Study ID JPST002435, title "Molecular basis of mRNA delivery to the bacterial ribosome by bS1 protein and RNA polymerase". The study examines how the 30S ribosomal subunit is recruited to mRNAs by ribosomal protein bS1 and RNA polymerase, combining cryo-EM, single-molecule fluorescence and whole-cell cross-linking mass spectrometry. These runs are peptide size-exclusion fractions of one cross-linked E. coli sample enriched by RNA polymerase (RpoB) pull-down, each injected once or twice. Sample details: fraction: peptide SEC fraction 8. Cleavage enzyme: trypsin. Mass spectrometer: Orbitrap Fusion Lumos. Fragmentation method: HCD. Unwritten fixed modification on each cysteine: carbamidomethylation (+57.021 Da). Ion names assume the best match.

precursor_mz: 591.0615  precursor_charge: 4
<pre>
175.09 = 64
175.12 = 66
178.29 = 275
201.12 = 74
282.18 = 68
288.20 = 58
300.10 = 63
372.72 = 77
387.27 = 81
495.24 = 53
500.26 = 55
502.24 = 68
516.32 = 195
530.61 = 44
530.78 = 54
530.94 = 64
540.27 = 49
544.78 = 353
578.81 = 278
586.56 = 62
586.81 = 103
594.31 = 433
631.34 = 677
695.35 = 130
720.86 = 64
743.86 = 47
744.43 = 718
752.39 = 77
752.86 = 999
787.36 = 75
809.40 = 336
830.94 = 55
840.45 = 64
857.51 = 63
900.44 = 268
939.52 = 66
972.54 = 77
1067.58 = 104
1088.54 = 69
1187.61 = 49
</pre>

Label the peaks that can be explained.
y1 (175.12), y2 (288.20), y3 (387.27), y4 (516.32), y5 (631.34), y6 (744.43), y6²⁺ (372.72), y7 (857.51), y8 (972.54), b8²⁺ (495.24), b9 (1088.54), b9²⁺ (544.78), b10 (1187.61), b10²⁺ (594.31), b11²⁺ (695.35), b12²⁺ (752.86), b12³⁺ (502.24), b13²⁺ (809.40), y9-H2O²⁺ (578.81), b12-H2O²⁺ (743.86), precursor-H2O⁴⁺ (586.56), precursor-NH3⁴⁺ (586.81)

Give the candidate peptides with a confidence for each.
KM[+15.9949]VEREEAVVW[+15.9949]DILDEVIR
ID confidence: 90%

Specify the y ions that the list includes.
y1, y2, y3, y4, y5, y6, y7 and y8.